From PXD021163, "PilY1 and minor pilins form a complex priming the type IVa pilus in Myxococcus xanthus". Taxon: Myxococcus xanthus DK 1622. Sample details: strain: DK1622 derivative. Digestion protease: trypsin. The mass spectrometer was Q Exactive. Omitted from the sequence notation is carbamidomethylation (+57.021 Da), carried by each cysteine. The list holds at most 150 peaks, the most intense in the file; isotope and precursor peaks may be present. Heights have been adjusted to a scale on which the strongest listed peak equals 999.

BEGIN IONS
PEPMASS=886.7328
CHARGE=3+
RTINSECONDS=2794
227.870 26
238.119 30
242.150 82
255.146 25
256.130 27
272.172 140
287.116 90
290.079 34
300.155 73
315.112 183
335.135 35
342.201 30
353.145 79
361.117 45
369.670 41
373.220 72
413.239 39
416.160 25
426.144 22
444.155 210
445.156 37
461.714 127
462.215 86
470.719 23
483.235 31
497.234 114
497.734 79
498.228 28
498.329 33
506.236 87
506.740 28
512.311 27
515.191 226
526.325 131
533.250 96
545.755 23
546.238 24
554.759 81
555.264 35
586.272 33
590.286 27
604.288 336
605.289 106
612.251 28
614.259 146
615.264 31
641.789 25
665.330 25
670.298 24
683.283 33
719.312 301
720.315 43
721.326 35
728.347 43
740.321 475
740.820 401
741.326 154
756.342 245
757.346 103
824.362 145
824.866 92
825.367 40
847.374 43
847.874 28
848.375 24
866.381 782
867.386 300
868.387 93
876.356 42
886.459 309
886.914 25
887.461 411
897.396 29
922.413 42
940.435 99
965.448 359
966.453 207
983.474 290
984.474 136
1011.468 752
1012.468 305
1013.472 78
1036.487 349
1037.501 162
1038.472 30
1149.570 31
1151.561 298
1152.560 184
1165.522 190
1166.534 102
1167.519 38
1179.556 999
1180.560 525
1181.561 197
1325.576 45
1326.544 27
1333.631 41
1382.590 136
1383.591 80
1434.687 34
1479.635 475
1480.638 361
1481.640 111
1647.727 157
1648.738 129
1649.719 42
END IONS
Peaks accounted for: 1179.556 (b12), 866.381 (y7), 1011.468 (b10), 1180.560 (b12+i), 740.321 (y13^2), 1479.635 (y13), 740.820 (y13^2+i), 1480.638 (y13+i), 965.448 (y8), 1036.487 (y9), 604.288 (y5), 1012.468 (b10+i), 719.312 (y6), 867.386 (y7+i), 1151.561 (a12), 983.474 (a10), 756.342 (b7), 515.191 (PGCEA internal), 444.155 (PGCE internal), 966.453 (y8+i), 1181.561 (b12+2i), 1165.522 (y10), 1152.560 (a12+i), 315.112 (PGC internal), 1647.727 (y15), 741.326 (y13^2+2i), 614.259 (PGCEAV internal), 824.362 (y15^2), 272.172 (y2), 1382.590 (y12), 984.474 (a10+i), 1648.738 (y15+i), 461.714 (b9-H2O^2), 497.234 (b10-H2O^2), 1481.640 (y13+2i), 605.289 (y5+i), 757.346 (b7+i), 1166.534 (y10+i), 940.435 (b9), 533.250 (y4), 868.387 (y7+2i), 824.866 (y15^2+i), 506.236 (b10^2), 462.215 (b9-H2O^2+i), 554.759 (b11^2), 1383.591 (y12+i), 497.734 (b10-H2O^2+i), 1013.472 (b10+2i), 300.155 (EAV internal), 373.220 (y3), 1325.576 (y11), 361.117 (CEA internal), 728.347 (a7), 847.374 (b17^2), 720.315 (y6+i), 922.413 (b9-H2O), 369.670 (b7-H2O^2), 1333.631 (b14), 825.367 (y15^2+2i), 445.156 (PGCE internal+i), 555.264 (b11^2+i), 290.079 (CE internal), 586.272 (y5-H2O), 683.283 (y12-NH3^2), 615.264 (PGCEAV internal+i), 483.235 (y8^2), 238.119 (PGT-H2O internal), 847.874 (b17^2+i), 506.740 (b10^2+i), 590.286 (b12^2), 256.130 (PGT internal), 255.146 (b5^2), 416.160 (CPSA internal), 848.375 (b17^2+2i), 545.755 (b11-H2O^2), 470.719 (b9^2)
Likeliest peptide: RPPGTSCPSAPAPGCEAVFDACTPR
P(correct): 99%
Could also be: none in contention
Calculated mass: 2657.1785 Da | Mass error: -0.7 ppm | Share of listed intensity explained: 87% | Backbone bonds with an ion: 17 of 24 | From protein: PBS lyase HEAT-like repeat protein (MXAN_1811, Q1DBB6) | Protein positions: 202-226 | Taxon: Myxococcus xanthus